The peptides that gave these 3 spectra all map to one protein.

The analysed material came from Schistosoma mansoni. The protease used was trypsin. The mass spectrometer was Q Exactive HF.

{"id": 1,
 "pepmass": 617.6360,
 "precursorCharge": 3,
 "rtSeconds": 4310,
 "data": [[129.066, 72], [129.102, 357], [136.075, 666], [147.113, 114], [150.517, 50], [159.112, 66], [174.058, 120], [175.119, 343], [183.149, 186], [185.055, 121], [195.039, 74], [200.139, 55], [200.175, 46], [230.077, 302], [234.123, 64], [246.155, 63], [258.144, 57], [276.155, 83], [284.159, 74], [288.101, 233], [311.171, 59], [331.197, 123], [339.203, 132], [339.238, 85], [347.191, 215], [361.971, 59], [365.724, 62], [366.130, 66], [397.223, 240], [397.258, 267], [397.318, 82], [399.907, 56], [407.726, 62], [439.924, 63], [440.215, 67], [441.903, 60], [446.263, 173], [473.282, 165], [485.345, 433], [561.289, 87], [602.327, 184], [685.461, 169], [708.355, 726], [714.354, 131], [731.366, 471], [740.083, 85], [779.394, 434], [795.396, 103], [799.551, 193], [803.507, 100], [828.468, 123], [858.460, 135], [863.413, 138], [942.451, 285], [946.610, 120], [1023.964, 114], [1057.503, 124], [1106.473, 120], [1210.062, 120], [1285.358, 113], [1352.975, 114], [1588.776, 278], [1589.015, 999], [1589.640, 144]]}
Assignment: DNPIQNLNYAFDVAEK
Conf.: 0.99
Alternatives: none
Interpreted peaks:
- y(1), 147.113
- y(2), 276.155
- y(3), 347.191
- y(4), 446.263
- y(5), 561.289
- y(6), 708.355
- y(7), 779.394
- y(8), 942.451
- b(2), 230.077
- b(4), 440.215
- b(7), 795.396
- y(1)-H2O, 129.102
- y(2)-H2O, 258.144
- int PIQ, 339.203
- immonium Y, 136.075
Probable co-eluting peptide: AKLESTLDEMEENLAR, charge 3, m/z 616.97; its peaks: y(1) 175.119, b(2) 200.139, y(2) 246.155, y(4) 473.282, y(5) 602.327, y(6) 731.366, b(8) 858.460, y(9) 1106.473

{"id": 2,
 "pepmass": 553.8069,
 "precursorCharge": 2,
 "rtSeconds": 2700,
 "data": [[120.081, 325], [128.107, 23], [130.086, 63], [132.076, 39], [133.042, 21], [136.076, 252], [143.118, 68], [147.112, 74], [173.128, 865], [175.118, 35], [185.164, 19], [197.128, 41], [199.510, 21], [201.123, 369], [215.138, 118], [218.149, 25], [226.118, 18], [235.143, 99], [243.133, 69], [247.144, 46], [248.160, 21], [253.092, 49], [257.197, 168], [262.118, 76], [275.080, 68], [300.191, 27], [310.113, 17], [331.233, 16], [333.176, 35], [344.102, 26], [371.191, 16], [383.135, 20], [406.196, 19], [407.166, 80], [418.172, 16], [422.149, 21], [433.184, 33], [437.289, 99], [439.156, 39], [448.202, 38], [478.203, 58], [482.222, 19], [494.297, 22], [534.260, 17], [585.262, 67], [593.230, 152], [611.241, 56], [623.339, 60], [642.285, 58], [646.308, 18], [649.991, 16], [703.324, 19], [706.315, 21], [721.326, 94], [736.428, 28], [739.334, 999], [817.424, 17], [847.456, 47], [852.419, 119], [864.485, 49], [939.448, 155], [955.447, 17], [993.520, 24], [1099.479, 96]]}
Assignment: LEQIEYLAK
Conf.: 0.99
Alternatives: none
Interpreted peaks:
- y(1), 147.112
- y(2), 218.149
- y(3), 331.233
- y(4), 494.297
- y(5), 623.339
- y(6), 736.428
- y(7), 864.485
- y(8), 993.520
- b(2), 243.133
- b(3), 371.191
- y(1)-NH3, 130.086
- y(2)-NH3, 201.123
- y(7)-NH3, 847.456
- a(2), 215.138
- int IEY, 406.196
- immonium Y, 136.076
Probable co-eluting peptide: SLVFNC[+57.0215]SLPGHDADK, charge 3, m/z 553.93; its peaks: b(3) 300.191, y(3) 333.176, y(4) 448.202, y(5) 585.262, y(6) 642.285, y(7) 739.334, y(8) 852.419, y(9) 939.448, y(10) 1099.479

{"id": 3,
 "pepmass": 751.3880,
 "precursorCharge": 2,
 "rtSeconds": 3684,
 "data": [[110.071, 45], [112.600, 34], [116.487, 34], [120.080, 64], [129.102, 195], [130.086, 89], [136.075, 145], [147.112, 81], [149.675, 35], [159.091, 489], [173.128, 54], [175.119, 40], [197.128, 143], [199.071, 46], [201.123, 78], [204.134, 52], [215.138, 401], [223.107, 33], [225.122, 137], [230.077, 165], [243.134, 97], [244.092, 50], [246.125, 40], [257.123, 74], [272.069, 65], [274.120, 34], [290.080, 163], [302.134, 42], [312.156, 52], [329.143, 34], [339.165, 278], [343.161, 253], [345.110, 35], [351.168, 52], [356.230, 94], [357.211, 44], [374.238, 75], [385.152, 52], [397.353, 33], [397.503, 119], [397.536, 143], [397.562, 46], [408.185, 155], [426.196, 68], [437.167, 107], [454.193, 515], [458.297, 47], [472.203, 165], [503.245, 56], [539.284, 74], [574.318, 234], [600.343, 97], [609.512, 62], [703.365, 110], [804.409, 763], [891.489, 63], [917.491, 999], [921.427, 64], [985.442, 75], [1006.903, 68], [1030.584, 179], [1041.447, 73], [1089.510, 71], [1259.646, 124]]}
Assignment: ELNDIITEAEQVK
Conf.: 0.99
Alternatives: none
Interpreted peaks:
- y(1), 147.112
- y(3), 374.238
- y(5), 574.318
- y(6), 703.365
- y(7), 804.409
- y(8), 917.491
- y(9), 1030.584
- y(11), 1259.646
- b(2), 243.134
- b(4), 472.203
- y(1)-H2O, 129.102
- y(1)-NH3, 130.086
- y(3)-H2O, 356.230
- y(3)-NH3, 357.211
- b(2)-H2O, 225.122
- b(3)-H2O, 339.165
- b(4)-H2O, 454.193
- a(2), 215.138
- int ND, 230.077
- int TEA, 302.134
- int AEQ, 329.143
- int LND, 343.161

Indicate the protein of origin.
Putative alpha-actinin (A0A3Q0KE94).

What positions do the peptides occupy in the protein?
DNPIQNLNYAFDVAEK (204-219), LEQIEYLAK (394-402), ELNDIITEAEQVK (569-581).

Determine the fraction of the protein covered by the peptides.
Residue count: 38 covered of 899 total (4%).